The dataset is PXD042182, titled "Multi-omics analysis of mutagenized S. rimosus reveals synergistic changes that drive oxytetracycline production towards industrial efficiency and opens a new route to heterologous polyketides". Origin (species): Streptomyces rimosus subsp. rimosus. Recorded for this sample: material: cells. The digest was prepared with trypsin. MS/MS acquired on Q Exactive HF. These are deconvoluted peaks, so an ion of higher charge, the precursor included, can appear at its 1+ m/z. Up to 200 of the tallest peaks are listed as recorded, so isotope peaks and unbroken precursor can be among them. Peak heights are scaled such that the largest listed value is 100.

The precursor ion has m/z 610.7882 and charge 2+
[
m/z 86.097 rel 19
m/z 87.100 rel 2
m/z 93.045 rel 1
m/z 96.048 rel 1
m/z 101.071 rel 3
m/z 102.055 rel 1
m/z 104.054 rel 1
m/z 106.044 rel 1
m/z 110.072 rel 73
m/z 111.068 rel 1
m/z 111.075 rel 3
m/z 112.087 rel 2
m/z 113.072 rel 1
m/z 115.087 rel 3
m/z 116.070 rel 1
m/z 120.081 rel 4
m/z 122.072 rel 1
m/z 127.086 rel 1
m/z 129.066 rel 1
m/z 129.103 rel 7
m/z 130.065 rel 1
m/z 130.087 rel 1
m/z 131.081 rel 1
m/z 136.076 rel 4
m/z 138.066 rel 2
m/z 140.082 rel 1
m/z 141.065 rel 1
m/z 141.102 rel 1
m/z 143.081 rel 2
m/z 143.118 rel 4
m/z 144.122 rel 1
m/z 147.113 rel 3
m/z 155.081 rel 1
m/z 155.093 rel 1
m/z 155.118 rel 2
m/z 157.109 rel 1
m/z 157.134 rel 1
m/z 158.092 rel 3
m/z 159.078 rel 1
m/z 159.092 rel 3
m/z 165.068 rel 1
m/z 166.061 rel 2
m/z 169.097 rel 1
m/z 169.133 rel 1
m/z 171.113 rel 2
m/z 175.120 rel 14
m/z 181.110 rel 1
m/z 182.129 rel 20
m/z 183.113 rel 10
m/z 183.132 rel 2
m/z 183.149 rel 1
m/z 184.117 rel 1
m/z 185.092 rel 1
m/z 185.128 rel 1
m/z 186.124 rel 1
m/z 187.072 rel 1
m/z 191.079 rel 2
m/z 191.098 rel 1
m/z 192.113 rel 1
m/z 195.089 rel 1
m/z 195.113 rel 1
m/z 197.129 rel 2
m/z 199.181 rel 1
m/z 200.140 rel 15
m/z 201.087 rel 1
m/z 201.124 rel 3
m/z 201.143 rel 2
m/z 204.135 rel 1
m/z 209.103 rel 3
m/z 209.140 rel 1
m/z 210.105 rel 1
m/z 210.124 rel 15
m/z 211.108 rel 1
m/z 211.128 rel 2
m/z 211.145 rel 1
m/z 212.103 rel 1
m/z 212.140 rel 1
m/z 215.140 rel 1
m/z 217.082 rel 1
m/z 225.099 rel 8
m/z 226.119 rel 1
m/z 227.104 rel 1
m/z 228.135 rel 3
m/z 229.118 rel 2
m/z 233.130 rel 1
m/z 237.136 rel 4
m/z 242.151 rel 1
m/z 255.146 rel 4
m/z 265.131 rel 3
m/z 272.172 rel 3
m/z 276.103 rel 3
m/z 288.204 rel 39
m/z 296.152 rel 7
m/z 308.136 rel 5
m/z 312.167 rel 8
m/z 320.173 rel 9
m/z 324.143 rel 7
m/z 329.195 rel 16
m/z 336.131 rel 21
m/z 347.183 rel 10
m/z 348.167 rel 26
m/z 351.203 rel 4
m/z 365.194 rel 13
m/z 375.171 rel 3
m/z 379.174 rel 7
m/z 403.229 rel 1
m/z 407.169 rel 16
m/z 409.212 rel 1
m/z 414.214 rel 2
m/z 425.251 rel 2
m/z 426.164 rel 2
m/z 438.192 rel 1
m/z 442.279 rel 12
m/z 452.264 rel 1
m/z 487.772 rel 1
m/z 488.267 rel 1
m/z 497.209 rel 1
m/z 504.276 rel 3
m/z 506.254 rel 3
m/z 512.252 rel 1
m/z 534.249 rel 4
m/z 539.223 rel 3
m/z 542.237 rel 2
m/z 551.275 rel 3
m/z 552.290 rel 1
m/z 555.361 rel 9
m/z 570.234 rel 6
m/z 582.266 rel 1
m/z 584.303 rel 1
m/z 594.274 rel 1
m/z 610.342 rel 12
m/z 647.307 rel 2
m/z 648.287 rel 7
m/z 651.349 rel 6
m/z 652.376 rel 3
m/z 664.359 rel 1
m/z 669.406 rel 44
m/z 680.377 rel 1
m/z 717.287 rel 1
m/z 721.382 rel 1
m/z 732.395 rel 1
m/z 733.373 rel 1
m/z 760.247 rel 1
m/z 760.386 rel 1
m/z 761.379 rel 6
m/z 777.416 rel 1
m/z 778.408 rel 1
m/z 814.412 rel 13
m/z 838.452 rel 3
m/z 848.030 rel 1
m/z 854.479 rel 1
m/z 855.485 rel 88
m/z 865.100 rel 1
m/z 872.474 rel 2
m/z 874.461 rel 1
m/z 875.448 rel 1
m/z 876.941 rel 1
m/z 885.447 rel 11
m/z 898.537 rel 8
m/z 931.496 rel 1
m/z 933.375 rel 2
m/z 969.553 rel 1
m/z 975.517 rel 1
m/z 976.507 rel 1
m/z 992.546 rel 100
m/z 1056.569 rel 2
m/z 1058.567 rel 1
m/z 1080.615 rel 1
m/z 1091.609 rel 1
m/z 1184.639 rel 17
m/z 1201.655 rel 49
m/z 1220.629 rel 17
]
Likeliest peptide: [Gln->pyro-Glu]-QSHAYFTDIR
How sure: almost certain, 99%
Modified residues: cyclisation to pyroglutamate on the N-terminus; Calculated mass: 1219.5622 Da; Precursor error: -0.3 ppm; Bonds covered: 7 of 9; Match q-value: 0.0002; Protein match: SnoaL-like polyketide cyclase (SRIMR7_00815, A0ABY3YTF7); Protein positions: 52-61; Precursor neutral mass: 1219.562 Da
Annotated peaks:
m/z 175.120: y1
m/z 288.204: y2
m/z 403.229: y3
m/z 504.276: y4
m/z 651.349: y5
m/z 814.412: y6
m/z 885.447: y7
m/z 336.131: b3
m/z 407.169: b4
m/z 570.234: b5
m/z 933.375: b8
m/z 157.109: y1-H2O
m/z 158.092: y1-NH3
m/z 308.136: a3
m/z 379.174: a4
m/z 542.237: a5
m/z 86.097: immonium L/I
m/z 101.071: immonium Q
m/z 110.072: immonium H
m/z 112.087: immonium R-NH3
m/z 120.081: immonium F
m/z 136.076: immonium Y
m/z 87.100: immonium L/I M+1
m/z 111.075: immonium H M+1